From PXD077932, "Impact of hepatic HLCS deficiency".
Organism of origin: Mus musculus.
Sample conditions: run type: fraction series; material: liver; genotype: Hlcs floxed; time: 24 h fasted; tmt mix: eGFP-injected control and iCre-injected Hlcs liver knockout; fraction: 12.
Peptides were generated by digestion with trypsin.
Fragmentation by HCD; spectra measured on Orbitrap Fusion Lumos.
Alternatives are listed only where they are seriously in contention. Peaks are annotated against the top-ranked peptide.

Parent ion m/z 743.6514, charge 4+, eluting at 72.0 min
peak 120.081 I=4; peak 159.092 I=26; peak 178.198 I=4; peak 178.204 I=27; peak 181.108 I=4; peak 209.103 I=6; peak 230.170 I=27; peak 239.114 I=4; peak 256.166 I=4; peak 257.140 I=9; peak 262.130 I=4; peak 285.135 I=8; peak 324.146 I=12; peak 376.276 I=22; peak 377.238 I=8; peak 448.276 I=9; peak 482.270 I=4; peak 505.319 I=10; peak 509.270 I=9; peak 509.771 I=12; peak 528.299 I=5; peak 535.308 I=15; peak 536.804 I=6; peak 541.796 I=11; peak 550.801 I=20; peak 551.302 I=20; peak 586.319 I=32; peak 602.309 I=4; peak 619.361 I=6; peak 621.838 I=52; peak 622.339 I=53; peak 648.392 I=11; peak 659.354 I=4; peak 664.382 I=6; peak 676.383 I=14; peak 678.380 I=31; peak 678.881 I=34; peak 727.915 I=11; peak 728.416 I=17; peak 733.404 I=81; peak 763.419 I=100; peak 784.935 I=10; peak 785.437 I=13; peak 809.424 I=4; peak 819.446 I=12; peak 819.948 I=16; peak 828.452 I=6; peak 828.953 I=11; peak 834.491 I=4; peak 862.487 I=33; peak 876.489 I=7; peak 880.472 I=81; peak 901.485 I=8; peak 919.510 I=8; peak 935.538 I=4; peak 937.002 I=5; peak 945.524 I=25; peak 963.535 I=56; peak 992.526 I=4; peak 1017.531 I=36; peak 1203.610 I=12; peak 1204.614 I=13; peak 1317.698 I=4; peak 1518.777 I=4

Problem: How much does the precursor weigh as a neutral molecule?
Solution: The neutral mass is 2970.576 Da, from (m/z − 1.00728) × 4.

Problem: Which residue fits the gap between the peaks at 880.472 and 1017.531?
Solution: Observed 137.059, residue mass 137.059, matched to histidine (H).

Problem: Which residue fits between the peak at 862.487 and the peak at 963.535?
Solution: The distance between the peaks is 101.048, which fits the residue mass of threonine (T), 101.048.

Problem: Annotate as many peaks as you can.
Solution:
- y1, 376.276
- y2, 505.319
- y3, 619.361
- y4, 676.383
- y5, 733.404
- y6, 880.472
- y7, 1017.531
- y7^2, 509.270
- y8, 1203.610
- y8^2, 602.309
- b1, 377.238
- b2, 448.276
- b3, 535.308
- b4, 648.392
- b5, 763.419
- b6, 862.487
- b7, 963.535
- b8^2, 550.801
- b9^2, 586.319
- b10^2, 621.838
- b11^2, 678.380
- b12^2, 727.915
- b13^2, 784.935
- b14^2, 828.452
- y4-NH3, 659.354
- b7-H2O, 945.524
- b8-H2O^2, 541.796
- b14-H2O^2, 819.446
- b15-NH3^2, 876.489
- a6, 834.491
- a7, 935.538
- internal-HA-CO, 181.108
- internal-HA, 209.103
- internal-TH, 239.114
- internal-AAL, 256.166
- internal-HF-CO, 257.140
- internal-HF, 285.135
- internal-WH, 324.146
- F immonium, 120.081
- W immonium, 159.092
- intact tag, 230.170
- y7^2+i, 509.771
- b8^2+i, 551.302
- b10^2+i, 622.339
- b11^2+i, 678.881
- b12^2+i, 728.416
- b13^2+i, 785.437
- b14-H2O^2+i, 819.948
- b14^2+i, 828.953
- y8+i, 1204.614

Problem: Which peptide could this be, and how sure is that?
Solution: {"(tmt)-FASLDVTHAALVNSLWHFGGNEK(tmt)": 0.99}

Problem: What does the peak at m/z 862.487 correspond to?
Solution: The peak at m/z 862.487 is b6: the first 6 residues (FASLDV), charge 1+.

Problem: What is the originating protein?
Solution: Glycine N-acyltransferase-like protein Keg1 (Keg1, Q9DCY0), residues 169 to 191.

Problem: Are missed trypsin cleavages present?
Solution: None present.

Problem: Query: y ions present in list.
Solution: y1, y2, y3, y4, y5, y6, y7 and y8.